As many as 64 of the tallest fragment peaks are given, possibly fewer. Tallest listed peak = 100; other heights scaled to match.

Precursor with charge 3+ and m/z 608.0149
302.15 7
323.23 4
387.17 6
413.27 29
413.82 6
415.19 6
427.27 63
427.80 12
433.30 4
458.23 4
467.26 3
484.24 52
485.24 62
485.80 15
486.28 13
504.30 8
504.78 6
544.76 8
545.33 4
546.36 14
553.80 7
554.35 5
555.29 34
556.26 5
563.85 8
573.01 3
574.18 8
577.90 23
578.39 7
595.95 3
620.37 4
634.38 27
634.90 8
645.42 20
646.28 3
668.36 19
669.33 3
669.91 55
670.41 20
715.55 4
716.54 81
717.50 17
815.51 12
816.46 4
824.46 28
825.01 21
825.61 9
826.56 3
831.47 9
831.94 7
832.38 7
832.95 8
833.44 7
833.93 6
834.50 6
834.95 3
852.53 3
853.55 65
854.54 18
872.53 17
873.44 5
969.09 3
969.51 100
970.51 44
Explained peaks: 387.17 y3 | 427.27 b5 2+ | 433.30 b1 | 467.26 y4-NH3 | 484.24 y4 | 485.24 y9 2+ | 504.30 b7 2+ | 544.76 y10-H2O 2+ | 546.36 b2 | 553.80 y10 2+ | 555.29 y5 | 556.26 y5 iso1 | 577.90 b8 2+ | 634.38 b9 2+ | 645.42 b3 | 646.28 b3 iso1 | 668.36 y6 | 669.33 y6 iso1 | 669.91 b10 2+ | 716.54 b4 | 717.50 b4 iso1 | 815.51 y7 or b13-H2O 2+ | 824.46 b13 2+ | 853.55 b5 | 854.54 b5 iso1 | 872.53 y8 | 873.44 y8 iso1 | 969.51 y9 | 970.51 y9 iso1
Candidate sequences:
  (+304.21)-QIVAHPGFLAPPDR [confident, 99%]
PTMs: a TMTpro tag on the N-terminus; Formula: C78[13C]7H133N21[15N]2O21; Calculated monoisotopic mass: 1821.0222 Da; Bonds covered: 12 of 13; From protein: non-specific serine/threonine protein kinase (KY5_2389c, A0A291Q7F2); Species: Streptomyces formicae; Precursor neutral mass: 1821.023 Da

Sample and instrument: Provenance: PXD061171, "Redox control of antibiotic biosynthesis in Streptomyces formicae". The origin of the sample is Streptomyces formicae. Sample details: material: whole-cell biomass; medium: SFM agar; time: 5 days growth. Digestion of the proteins employed trypsin. Tandem mass spectra were obtained on Orbitrap Eclipse by means of CID fragmentation. Fragments were measured at unit resolution, so match them within 0.5 m/z.